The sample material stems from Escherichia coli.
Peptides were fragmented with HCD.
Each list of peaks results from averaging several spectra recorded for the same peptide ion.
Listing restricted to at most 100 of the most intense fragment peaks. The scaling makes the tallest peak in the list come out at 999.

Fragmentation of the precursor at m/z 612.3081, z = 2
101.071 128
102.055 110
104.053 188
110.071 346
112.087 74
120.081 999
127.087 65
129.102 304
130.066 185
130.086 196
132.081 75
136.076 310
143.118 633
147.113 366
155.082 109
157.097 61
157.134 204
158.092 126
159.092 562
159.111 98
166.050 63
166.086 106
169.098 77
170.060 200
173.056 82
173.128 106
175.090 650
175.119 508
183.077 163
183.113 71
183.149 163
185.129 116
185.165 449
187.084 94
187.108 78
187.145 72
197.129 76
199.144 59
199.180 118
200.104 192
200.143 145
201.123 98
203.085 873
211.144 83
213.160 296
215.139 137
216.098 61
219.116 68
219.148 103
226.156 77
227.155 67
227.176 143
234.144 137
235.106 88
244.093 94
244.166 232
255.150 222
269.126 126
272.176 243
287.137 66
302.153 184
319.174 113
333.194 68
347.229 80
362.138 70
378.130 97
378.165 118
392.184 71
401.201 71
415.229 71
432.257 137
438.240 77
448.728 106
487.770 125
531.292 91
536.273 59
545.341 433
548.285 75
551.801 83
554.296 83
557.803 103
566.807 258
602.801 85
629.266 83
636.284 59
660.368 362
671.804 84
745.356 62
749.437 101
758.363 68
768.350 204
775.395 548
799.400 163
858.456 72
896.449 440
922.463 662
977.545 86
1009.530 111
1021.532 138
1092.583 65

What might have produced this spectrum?
MAVFN[+0.9840]DILGSR (high)

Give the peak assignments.
- M immonium, 104.053
- R-NH3 immonium, 112.087
- F immonium, 120.081
- y1-NH3, 158.092
- a2, 175.090
- y1, 175.119
- b2, 203.085
- b3, 302.153
- y3, 319.174
- FN[+0.9840]D internal, 378.130
- y4-NH3, 415.229
- y4, 432.257
- y5, 545.341
- y6, 660.368
- y7-NH3, 758.363
- y7, 775.395
- y8, 922.463
- y9, 1021.532

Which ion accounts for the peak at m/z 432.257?
At m/z 432.257: y4, corresponding to the last 4 residues (LGSR), charge 1+.

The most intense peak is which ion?
The m/z 120.081 peak is F immonium, meaning the immonium ion of phenylalanine.

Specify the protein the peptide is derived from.
Malate synthase A (aceB, P08997), residues 376 to 386.